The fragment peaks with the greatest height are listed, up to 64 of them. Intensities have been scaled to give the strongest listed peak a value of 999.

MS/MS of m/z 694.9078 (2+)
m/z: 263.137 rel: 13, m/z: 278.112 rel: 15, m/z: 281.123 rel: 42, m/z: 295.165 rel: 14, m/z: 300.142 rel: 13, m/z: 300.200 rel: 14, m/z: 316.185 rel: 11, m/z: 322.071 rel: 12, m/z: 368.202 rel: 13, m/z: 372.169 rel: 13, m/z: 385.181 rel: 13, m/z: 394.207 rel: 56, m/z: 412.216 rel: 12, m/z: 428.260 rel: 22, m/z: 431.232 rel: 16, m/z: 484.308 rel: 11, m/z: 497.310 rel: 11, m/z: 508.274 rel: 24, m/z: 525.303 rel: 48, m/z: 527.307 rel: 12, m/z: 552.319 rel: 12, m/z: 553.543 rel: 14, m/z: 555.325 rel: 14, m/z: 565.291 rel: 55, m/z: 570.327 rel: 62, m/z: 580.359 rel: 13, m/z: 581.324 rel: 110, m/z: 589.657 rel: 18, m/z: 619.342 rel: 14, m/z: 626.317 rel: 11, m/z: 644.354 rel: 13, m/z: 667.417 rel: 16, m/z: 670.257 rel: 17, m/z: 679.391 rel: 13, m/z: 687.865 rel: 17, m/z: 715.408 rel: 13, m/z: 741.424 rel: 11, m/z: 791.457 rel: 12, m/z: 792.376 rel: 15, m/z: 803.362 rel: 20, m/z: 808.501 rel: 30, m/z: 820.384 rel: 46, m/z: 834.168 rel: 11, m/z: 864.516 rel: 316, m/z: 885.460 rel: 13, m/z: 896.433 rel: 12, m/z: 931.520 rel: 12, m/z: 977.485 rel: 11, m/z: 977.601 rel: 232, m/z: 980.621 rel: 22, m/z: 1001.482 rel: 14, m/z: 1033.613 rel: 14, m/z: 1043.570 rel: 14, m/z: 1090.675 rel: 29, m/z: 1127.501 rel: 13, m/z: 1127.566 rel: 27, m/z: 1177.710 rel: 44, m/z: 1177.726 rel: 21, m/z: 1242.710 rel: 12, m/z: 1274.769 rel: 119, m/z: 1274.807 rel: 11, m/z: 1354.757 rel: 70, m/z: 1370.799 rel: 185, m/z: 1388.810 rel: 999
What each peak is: y4 = 581.324; y7 +GIL = 864.516; y8 +L = 977.601; y9 +L = 1090.675; y10 +S = 1177.726; y11 +P = 1274.769; b4 = 412.216; b5 +L = 525.303; b8 +GIL = 808.501; b11 +YGK[hydroxyisobutyryl] = 1242.710; y10-H2O 2+ = 580.359; b3-H2O = 281.123; b4-H2O = 394.207; b5-NH3 = 508.274; b6-NH3 = 565.291; b8-NH3 = 791.457; a5 = 497.310; precursor = 1388.810
Proposed sequence: NPSLLGILYGK[hydroxyisobutyryl]K
Probability: 80%
Alternatives: NPSLLGILYGKK[hydroxyisobutyryl], 5%
The doubt is over which residue is modified.
Protein match: 1-acyl-sn-glycerol-3-phosphate acyltransferase gamma (Agpat3, Q9D517)
Species: Mus musculus
Neutral mass: 1387.801 Da

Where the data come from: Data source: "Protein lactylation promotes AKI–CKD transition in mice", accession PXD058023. Organism of origin: Mus musculus. Digestion: trypsin. Instrument: timsTOF Pro. The peak lists were processed by MaxQuant, which moves fragments of known charge to their 1+ m/z.